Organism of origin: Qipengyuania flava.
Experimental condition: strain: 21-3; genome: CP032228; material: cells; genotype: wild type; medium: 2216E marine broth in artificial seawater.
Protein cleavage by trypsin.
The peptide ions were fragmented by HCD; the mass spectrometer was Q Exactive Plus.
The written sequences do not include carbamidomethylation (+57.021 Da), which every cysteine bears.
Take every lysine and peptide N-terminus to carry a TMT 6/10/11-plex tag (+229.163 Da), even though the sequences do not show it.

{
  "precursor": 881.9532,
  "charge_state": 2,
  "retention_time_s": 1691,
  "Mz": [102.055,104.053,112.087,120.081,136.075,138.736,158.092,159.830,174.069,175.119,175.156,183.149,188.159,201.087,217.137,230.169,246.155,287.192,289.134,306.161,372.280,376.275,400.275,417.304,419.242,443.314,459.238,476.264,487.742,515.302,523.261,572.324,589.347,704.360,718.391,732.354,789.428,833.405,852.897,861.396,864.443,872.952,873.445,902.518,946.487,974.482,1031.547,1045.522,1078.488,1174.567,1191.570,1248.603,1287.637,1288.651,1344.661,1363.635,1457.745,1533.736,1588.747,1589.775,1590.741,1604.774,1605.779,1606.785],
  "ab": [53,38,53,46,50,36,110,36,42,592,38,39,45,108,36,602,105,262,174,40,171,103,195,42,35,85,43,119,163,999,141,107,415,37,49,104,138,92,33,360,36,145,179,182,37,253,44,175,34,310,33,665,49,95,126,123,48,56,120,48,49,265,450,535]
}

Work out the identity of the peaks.
175.119 y1 +R; 306.161 y2 +M; 419.242 y3 +L; 476.264 y4 +G; 589.347 y5 +L; 718.391 y6 +E; 789.428 y7 +A; 902.518 y8 +I; 1031.547 y9 +E; 1191.570 y10 +C; 1248.603 y11 +G; 1363.635 y12 +D; 287.192 b1 +G; 400.275 b2 +L; 515.302 b3 +D; 572.324 b4 +G; 732.354 b5 +C; 861.396 b6 +E; 974.482 b7 +I; 1045.522 b8 +A; 1174.567 b9 +E; 1287.637 b10 +L; 1344.661 b11 +G; 1457.745 b12 +L; 158.092 y1-NH3; 289.134 y2-NH3; 459.238 y4-NH3; 372.280 a2; 704.360 a5; 833.405 a6; 946.487 a7; 872.952 precursor-H2O 2+; 873.445 precursor-NH3 2+; 201.087 int(AE); 102.055 Imm-E; 104.053 Imm-M; 112.087 Imm-R-NH3; 230.169 whole tag

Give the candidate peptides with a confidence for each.
1) GLDGCEIAELGLMR 99%

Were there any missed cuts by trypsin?
None were missed.

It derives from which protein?
Dihydroorotase (pyrC_1, A0A3T1CGK4), residues 116 to 129 (not unique: other genes encoding it, 1).

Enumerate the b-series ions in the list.
b1, b2, b3, b4, b5, b6, b7, b8, b9, b10, b11 and b12.

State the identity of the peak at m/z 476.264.
m/z 476.264 is identified as y4, representing the last 4 residues (GLMR), charge 1+.